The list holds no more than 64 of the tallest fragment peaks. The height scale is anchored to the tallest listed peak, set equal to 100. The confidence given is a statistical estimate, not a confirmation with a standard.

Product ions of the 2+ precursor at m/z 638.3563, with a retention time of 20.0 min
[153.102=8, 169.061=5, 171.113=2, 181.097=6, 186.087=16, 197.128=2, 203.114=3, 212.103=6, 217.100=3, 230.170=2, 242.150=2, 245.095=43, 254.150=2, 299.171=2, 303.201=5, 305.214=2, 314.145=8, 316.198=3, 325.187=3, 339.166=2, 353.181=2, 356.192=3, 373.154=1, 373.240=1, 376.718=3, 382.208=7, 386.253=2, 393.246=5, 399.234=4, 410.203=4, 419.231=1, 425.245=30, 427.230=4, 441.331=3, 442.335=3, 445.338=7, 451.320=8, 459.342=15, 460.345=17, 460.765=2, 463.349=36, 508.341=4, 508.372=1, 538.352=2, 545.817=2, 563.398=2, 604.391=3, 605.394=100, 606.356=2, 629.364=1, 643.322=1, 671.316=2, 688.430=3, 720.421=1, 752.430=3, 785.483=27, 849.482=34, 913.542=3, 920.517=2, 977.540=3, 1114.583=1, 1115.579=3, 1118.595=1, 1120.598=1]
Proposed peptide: GQIGAPM[+15.9949]PGK[+304.2071] - 0.99
Modifications: oxidation on M7 and a TMTpro tag on K10; Chemical formula: C49[13C]7H95N13[15N]2O16S; Explained intensity: 67%; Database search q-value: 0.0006; Measured neutral mass: 1274.698 Da
Peak identities: b2-NH3 (169.061), internal IG (171.113), b2 (186.087), internal PM[+15.9949]-CO (217.100), internal QI (242.150), internal PM[+15.9949] (245.095), b3 (299.171), intact tag (305.214), b4-NH3 (339.166), b4 (356.192), internal GAPM[+15.9949] (373.154), y5-CH4SO^2+ (393.246), a5 (399.234), b5-NH3 (410.203), y5^2+ (425.245), b5 (427.230), y1 (451.320), y6^2+ (460.765), y2 (508.341), y8^2+ (545.817), y3 (605.394), precursor-CH4SO^2+ (606.356), a7 (643.322), b7 (671.316), y4-CH4SO (688.430), y4 (752.430), y5-CH4SO (785.483), y5 (849.482), y7-CH4SO (913.542), y6 (920.517), y7 (977.540)

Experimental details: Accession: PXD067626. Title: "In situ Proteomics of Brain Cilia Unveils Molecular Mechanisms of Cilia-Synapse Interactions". organism=Mus musculus. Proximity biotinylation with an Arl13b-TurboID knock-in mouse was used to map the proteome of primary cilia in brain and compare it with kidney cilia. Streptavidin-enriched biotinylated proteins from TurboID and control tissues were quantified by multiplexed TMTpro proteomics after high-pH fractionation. Recorded for this sample: extract: streptavidin-enriched biotinylated proteins; fraction: fraction 3. Peptides were generated by digestion with trypsin. How were the ions fragmented? By HCD.